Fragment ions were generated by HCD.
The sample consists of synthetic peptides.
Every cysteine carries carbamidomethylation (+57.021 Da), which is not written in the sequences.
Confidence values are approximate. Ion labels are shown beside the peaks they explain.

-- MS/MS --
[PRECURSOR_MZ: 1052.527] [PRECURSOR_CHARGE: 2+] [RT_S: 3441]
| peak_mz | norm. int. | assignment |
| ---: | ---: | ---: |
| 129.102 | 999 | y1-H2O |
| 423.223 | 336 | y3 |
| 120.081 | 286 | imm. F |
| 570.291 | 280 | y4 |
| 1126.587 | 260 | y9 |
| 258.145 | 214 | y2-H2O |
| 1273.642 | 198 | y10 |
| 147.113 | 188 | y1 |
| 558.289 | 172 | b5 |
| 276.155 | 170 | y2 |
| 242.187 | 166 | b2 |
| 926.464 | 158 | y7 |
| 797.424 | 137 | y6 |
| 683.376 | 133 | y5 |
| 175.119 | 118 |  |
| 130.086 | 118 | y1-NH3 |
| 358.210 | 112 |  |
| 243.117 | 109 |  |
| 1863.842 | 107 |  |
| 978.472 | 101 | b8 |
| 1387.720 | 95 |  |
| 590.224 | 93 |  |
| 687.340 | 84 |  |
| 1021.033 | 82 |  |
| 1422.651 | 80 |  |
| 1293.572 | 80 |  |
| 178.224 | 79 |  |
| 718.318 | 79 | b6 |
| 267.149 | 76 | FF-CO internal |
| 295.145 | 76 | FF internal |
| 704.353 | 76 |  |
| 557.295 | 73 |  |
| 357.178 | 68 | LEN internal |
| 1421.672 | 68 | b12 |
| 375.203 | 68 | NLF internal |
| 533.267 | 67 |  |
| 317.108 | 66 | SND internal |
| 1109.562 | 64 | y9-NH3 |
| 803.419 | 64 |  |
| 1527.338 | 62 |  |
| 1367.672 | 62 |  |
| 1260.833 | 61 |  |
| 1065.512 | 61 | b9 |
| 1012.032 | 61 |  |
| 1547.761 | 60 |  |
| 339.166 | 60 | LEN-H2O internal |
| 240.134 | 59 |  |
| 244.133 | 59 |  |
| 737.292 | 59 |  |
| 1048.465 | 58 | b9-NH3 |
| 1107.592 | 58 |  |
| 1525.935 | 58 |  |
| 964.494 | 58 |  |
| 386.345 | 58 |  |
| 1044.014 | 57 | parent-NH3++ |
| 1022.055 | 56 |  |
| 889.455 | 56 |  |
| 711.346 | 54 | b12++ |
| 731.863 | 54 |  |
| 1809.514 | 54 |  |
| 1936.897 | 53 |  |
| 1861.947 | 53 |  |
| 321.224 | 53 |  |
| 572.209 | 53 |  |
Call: LKSNDCLFSLENLFFEK [confident]
Modified residues: only the fixed ones | Theoretical neutral mass: 2103.0347 Da | Matched intensity: 66% | Bond coverage: 13 of 16 | Residues the ladder does not order: L1-K2, S3-D5